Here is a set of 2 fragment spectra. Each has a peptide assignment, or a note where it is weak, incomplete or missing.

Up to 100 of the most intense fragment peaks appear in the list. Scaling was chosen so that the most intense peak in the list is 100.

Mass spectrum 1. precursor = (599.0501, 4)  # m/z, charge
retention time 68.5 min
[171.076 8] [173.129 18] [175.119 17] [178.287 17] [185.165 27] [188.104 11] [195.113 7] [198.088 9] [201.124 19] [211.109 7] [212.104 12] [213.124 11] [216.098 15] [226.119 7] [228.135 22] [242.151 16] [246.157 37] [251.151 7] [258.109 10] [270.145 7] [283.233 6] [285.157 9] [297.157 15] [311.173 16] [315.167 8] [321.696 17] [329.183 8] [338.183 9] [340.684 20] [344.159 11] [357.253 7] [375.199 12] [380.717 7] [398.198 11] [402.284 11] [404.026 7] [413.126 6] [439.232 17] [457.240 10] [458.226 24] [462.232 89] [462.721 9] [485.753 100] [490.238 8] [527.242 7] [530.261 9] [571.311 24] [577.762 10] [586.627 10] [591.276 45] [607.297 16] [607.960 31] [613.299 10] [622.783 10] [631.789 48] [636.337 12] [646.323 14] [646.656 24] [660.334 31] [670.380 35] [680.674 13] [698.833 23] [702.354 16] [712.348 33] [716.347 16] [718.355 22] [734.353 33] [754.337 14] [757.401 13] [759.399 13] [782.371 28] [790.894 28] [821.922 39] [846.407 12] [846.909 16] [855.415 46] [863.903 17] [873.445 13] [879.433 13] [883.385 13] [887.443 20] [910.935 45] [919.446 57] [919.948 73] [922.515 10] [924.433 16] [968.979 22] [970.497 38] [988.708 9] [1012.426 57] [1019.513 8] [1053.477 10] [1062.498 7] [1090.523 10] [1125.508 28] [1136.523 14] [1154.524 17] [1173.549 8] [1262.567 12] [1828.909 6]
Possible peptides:
1. AGINTVQELANKTEEDMM[Oxidation]KVR (prob. 0.55)
2. AGINTVQELANKTEEDM[Oxidation]MKVR (prob. 0.45)
Positional isomers that this scan does not fully resolve.
Marked peaks (best match):
| m/z | ion |
|---|---|
| 175.12 | y1 |
| 402.28 | y3 |
| 340.68 | y5^2+ |
| 398.20 | y6^2+ |
| 924.43 | y7 |
| 462.72 | y7^2+ |
| 1053.48 | y8 |
| 527.24 | y8^2+ |
| 1154.52 | y9 |
| 577.76 | y9^2+ |
| 698.83 | y11^2+ |
| 734.35 | y12^2+ |
| 790.89 | y13^2+ |
| 855.42 | y14^2+ |
| 919.45 | y15^2+ |
| 613.30 | y15^3+ |
| 968.98 | y16^2+ |
| 646.32 | y16^3+ |
| 1019.51 | y17^2+ |
| 242.15 | b3 |
| 457.24 | b5 |
| 1090.52 | y9-CH4SO |
| 702.35 | y12-CH4SO^2+ |
| 846.41 | y14-H2O^2+ |
| 846.91 | y14-NH3^2+ |
| 887.44 | y15-CH4SO^2+ |
| 910.94 | y15-NH3^2+ |
| 338.18 | b4-H2O |
| 439.23 | b5-H2O |
| 285.16 | internal GIN |
| 297.16 | internal NTV-H2O |
| 311.17 | internal INT-H2O |
| 315.17 | internal NTV |
| 329.18 | internal INT |
| 458.23 | internal TVQE |
| 646.66 | y16^3+ isotope |
| 919.95 | y15^2+ isotope |

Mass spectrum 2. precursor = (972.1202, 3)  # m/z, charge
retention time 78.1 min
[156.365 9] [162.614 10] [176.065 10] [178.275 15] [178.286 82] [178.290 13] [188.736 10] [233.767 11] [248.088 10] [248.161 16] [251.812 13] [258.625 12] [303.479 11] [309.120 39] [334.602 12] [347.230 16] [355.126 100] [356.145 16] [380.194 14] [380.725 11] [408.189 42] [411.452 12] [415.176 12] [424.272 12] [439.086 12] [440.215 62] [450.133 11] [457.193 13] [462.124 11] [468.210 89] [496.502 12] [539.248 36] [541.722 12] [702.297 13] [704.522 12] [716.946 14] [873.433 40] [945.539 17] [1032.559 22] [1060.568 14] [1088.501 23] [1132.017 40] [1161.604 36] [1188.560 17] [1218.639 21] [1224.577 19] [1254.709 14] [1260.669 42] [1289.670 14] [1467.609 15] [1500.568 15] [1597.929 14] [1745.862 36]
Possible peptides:
1. [Gln->pyro-Glu]-QADGLALSGDEEPEETASADVERDVVTK (prob. 0.90)
Formula: C120H192N32O52 | Monoisotopic mass: 2913.3363 Da | Cleavages seen: 12 of 27 | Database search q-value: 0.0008
Marked peaks:
| m/z | ion |
|---|---|
| 248.16 | y2 |
| 347.23 | y3 |
| 945.54 | y8 |
| 1060.57 | y9 |
| 1218.64 | y11 |
| 1289.67 | y12 |
| 1745.86 | y16 |
| 873.43 | y16^2+ |
| 1088.50 | y20^2+ |
| 1132.02 | y21^2+ |
| 1188.56 | y22^2+ |
| 355.13 | b4 |
| 468.21 | b5 |
| 539.25 | b6 |
| 440.22 | a5 |
| 356.15 | internal EEP |
| 457.19 | internal PEET |

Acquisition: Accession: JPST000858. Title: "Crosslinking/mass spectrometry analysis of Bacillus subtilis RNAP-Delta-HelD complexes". Crosslinking mass spectrometry was used to probe how binding of the delta subunit and HelD reshapes Bacillus subtilis RNA polymerase. RNAP purified from a helD/rpoE deletion strain was assembled alone, with delta, with HelD, or with both. Each complex was crosslinked with sulfo-SDA and analysed unfractionated and as size-exclusion fractions enriched for crosslinked peptides. Sulfo-SDA photo-crosslinking, SDS-PAGE band excision, in-gel digestion, StageTip desalting; 10% injected directly, 90% SEC-fractionated (Superdex Peptide); C18 nanoLC, Orbitrap Fusion Lumos DDA, HCD, charge 3-7+. Sample conditions: organism: Bacillus subtilis; material: purified RNA polymerase complex; genotype: RNAP from helD and rpoE (delta) deletion strain; treatment: HelD added; extract: unfractionated digest (10%). Digestion was done with trypsin. Analysis was carried out on Orbitrap Fusion Lumos.